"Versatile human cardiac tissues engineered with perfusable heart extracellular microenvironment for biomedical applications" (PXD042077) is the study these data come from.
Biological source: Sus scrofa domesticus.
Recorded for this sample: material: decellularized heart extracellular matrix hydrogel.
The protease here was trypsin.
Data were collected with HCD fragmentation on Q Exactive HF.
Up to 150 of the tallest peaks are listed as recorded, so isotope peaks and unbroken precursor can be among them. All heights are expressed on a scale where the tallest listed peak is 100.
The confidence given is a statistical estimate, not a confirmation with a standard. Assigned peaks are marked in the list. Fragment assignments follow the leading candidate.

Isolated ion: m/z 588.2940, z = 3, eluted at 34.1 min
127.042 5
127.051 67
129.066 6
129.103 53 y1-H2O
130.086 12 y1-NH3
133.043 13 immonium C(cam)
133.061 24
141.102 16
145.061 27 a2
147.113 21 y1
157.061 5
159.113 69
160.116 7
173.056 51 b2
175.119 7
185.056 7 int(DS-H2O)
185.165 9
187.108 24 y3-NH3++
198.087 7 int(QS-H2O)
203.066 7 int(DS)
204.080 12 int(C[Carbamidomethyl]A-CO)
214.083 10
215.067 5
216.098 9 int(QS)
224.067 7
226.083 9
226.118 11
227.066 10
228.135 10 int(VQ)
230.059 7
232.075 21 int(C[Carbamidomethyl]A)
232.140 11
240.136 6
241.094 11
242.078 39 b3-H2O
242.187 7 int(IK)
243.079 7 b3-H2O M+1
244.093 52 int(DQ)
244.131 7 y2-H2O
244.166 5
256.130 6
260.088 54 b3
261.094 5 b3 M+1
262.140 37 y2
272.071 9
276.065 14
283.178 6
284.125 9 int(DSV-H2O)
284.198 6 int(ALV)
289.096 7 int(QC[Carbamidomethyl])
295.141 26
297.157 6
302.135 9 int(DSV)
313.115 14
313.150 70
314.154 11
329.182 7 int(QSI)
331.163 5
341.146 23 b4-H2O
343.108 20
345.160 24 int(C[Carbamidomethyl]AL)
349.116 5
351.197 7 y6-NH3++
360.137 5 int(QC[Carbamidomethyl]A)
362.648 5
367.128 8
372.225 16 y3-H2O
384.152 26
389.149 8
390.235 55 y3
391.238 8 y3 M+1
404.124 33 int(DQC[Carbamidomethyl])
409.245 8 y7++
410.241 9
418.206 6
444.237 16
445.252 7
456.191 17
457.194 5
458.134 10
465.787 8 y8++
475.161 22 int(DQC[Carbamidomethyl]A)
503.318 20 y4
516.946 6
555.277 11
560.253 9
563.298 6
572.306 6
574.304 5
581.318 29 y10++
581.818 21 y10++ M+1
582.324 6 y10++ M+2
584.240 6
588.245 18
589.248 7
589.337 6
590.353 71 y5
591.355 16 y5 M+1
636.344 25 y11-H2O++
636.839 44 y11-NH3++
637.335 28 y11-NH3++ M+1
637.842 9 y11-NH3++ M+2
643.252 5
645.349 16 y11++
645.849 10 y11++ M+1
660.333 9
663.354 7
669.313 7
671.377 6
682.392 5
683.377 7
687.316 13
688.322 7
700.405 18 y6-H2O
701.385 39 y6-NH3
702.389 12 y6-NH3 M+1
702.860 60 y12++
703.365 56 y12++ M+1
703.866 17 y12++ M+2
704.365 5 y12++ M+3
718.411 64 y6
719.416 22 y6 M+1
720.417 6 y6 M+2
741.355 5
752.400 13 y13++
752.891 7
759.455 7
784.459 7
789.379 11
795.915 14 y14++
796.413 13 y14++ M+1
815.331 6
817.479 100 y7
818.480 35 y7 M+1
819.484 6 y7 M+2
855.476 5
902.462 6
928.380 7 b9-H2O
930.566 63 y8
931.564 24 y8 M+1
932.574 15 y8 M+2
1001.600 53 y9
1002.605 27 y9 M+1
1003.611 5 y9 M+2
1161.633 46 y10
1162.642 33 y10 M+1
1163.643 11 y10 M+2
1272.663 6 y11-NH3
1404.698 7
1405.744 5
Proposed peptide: GDSVDQC[Carbamidomethyl]ALVQSIKDK
Estimated confidence: confident, 99%
Other possibilities: none found
PTMs: carbamidomethylation on C7
Formula: C72H123N21O28S
Intensity explained: 68%
Backbone bonds with an ion: 14 of 15
Precursor neutral mass: 1761.860 Da
Order taken from the database: G1-D2